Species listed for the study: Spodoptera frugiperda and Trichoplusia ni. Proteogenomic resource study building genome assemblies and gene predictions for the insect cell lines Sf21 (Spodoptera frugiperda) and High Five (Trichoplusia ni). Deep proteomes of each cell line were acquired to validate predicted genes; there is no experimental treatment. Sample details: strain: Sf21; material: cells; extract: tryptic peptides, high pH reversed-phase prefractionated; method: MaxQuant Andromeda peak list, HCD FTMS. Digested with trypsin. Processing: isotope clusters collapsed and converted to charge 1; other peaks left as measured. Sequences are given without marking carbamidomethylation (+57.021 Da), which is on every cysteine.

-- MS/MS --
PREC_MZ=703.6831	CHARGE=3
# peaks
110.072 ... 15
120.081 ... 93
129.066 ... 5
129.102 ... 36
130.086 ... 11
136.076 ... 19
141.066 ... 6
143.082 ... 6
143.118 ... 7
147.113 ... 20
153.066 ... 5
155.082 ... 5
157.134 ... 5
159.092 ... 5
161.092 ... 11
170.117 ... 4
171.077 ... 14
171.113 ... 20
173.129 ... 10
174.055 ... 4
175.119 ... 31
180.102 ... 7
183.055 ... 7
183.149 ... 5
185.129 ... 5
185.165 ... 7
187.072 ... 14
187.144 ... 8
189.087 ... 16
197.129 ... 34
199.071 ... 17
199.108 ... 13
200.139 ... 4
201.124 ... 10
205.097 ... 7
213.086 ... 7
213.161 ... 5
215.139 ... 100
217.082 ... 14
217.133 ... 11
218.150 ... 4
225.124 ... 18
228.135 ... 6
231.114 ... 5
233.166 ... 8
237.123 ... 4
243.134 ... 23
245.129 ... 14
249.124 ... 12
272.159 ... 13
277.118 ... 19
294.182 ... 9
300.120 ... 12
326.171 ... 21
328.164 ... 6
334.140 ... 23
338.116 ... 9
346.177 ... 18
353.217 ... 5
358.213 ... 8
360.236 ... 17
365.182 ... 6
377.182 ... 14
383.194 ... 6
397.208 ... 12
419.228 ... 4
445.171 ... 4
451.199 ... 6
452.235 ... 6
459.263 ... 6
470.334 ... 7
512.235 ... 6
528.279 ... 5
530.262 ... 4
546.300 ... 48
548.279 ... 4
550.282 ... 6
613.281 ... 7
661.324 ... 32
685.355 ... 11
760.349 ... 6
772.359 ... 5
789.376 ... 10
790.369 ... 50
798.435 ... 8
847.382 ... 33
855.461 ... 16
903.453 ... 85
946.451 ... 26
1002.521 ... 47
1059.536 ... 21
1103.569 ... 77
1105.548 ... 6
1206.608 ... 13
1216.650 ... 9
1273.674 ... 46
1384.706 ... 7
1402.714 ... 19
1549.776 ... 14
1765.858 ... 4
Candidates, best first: {"ELTSEFEGLTVLEDGEGKR": "almost certain"}
Mods: none
Elemental formula: C90H145N23O35
Precursor error: +0.1 ppm
Matched intensity: 61%
Bonds covered: 14 of 18
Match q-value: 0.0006
From protein: Inactive peptidyl-prolyl cis-trans isomerase shutdown-like (LOC118281005, A0A9R0E1A0)
Protein's organism: Spodoptera frugiperda
Observed mass: 2108.027 Da
Fragment ions: {"Imm-F": 120.081, "int GL-CO": 143.118, "int TS-CO": 161.092, "int TS-H2O": 171.077, "int GL": 171.113, "int TV-CO": 173.129, "y1": 175.119, "int VL-CO": 185.165, "int EG": 187.072, "int TS": 189.087, "int SE-H2O": 199.071, "int TV": 201.124, "int VL": 213.161, "a2": 215.139, "int SE": 217.082, "b2-H2O": 225.124, "b2": 243.134, "int EF-CO": 249.124, "int GLT": 272.159, "int EF": 277.118, "b3-H2O": 326.171, "int FEG": 334.140, "y3": 360.236, "y8++": 452.235, "y5": 546.300, "y6": 661.324, "y7-H2O": 772.359, "y7": 790.369, "y8": 903.453, "y9": 1002.521, "y10": 1103.569, "y11": 1216.650, "y12": 1273.674, "y13-H2O": 1384.706, "y13": 1402.714, "y14": 1549.776, "y16": 1765.858}